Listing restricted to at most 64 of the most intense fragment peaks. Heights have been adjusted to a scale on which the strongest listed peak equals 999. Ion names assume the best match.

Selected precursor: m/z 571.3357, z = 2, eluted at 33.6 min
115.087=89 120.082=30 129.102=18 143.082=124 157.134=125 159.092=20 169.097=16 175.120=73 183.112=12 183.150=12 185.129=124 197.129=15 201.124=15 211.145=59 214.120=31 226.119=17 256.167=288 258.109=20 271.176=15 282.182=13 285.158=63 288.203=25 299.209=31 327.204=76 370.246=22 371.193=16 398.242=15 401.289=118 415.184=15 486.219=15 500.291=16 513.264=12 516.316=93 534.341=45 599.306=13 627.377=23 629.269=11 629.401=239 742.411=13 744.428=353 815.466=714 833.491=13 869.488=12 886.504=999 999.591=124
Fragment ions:
115.087: a2
143.082: b2
157.134: int. AI-CO
175.120: y1
185.129: int. AI
256.167: b3
258.109: int. AAD
271.176: y2-NH3
288.203: y2
299.209: a4
327.204: b4
370.246: a5
371.193: int. IAAD
398.242: b5
401.289: y3
415.184: int. ADLD
513.264: b6
516.316: y4
629.401: y5
744.428: y6
815.466: y7
886.504: y8
999.591: y9
Best match: AAIAADLDILR - 99%
Elemental formula: C50H88N14O16
Theoretical neutral mass: 1140.6503 Da
Matched intensity: 88%
Bond coverage: 9 of 10
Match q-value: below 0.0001
Order not fixed by the main ion series: none

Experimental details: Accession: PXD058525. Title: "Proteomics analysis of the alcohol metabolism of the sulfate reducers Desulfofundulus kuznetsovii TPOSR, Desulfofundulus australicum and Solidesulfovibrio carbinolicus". Sample conditions: material: cells; genotype: wild type; treatment: electron donor: methanol; dose: 20 mM; medium: sulfate basal medium with cobalt and vitamin B12; time: mid-exponential phase. The protein sample was treated with trypsin for digestion. These are HCD spectra acquired on Orbitrap Exploris 480.